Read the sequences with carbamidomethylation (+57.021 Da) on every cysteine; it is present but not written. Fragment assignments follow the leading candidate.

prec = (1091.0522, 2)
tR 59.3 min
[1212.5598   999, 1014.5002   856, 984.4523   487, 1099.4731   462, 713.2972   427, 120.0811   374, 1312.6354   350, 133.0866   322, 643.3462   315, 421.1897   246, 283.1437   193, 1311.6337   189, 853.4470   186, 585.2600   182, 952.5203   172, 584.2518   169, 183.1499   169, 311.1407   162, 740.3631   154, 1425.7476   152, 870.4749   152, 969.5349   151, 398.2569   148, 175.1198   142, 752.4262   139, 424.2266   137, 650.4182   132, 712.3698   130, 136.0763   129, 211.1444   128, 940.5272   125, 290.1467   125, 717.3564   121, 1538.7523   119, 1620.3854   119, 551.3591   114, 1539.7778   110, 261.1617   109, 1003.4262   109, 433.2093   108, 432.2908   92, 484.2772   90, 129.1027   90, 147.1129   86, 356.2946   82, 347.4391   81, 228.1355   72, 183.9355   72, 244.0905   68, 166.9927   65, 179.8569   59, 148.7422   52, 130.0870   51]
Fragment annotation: 290.15 -> y2+ +RD, 421.19 -> y3+ +M, 584.25 -> y4+ +Y, 713.30 -> y5+ +E, 984.45 -> y8+ +GTI, 1099.47 -> y9+ +D, 1212.56 -> y10+ +L, 1311.63 -> y11+ +V, 1538.75 -> y13+ +NL, 643.35 -> b6+, 870.47 -> b8+ +NL, 969.53 -> b9+ +V, 740.36 -> b7-NH3+, 853.45 -> b8-NH3+, 952.52 -> b9-NH3+, 183.15 -> int PL-CO, 211.14 -> int PL, 228.14 -> int LN, 551.36 -> int PLLNL, 120.08 -> imm. F, 136.08 -> imm. Y
Proposed sequence: GFDPLLNLVLDGTIEYMRD
Match probability: 99%
Monoisotopic mass: 2180.0824 Da; Neutral mass: 2180.090 Da; Stretches of unproven order: G1-L6, N7-L8, G12-I14, R18-D19

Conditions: Sample from Homo sapiens. The peptide ions were fragmented by HCD.